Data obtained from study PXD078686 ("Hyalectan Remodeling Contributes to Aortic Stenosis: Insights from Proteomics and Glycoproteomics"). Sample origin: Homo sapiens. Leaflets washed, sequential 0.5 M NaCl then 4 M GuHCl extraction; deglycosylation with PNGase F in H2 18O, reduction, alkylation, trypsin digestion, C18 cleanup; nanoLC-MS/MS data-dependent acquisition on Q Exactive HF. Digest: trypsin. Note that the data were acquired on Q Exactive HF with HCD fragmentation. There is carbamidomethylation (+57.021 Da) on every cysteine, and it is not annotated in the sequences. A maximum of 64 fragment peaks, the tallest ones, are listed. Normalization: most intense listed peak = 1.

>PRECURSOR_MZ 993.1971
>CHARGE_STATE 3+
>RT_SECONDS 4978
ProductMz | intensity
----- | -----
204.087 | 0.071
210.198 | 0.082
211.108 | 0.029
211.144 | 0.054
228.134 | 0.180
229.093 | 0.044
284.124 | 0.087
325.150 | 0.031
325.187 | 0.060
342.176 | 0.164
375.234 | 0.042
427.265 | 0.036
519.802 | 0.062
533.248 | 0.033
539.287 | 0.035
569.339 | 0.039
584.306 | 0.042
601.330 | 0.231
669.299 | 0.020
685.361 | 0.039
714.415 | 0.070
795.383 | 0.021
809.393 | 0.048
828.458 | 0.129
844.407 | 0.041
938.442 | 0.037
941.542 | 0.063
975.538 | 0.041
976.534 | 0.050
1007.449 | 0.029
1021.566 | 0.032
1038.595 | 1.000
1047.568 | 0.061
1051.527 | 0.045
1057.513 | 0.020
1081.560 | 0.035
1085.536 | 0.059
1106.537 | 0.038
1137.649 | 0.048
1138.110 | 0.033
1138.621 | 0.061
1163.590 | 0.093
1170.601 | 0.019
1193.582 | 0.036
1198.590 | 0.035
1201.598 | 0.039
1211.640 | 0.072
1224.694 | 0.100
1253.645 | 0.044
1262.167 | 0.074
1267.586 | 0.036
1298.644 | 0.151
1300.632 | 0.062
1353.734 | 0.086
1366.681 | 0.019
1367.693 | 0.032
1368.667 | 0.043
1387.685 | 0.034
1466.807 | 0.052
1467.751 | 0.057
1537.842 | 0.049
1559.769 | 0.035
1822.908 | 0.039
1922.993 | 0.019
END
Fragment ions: {"1038.595": "y9", "601.330": "y5", "228.134": "b2", "342.176": "b3", "828.458": "y7", "1224.694": "y11", "1353.734": "y12", "1262.167": "y22++", "1211.640": "y21++", "714.415": "y6", "941.542": "y8", "519.802": "y9++", "1138.621": "y20++ 13C", "325.187": "int(PLN)", "211.144": "int(PL)", "1466.807": "y13", "1537.842": "y14", "1137.649": "y10", "229.093": "int(NN)", "1253.645": "y22-NH3++", "584.306": "y5-NH3", "375.234": "y3", "685.361": "b6-H2O", "1822.908": "b16-H2O", "569.339": "y10++", "539.287": "b5-NH3", "1081.560": "y19++", "1138.110": "y20++", "1021.566": "y9-NH3", "325.150": "b3-NH3", "211.108": "b2-NH3"}
Best match: LNNLTFLYLD[Dehydrated]HNALESVPLNLPESLR, 0.80; or something else, 0.20
Observed mass: 2976.569 Da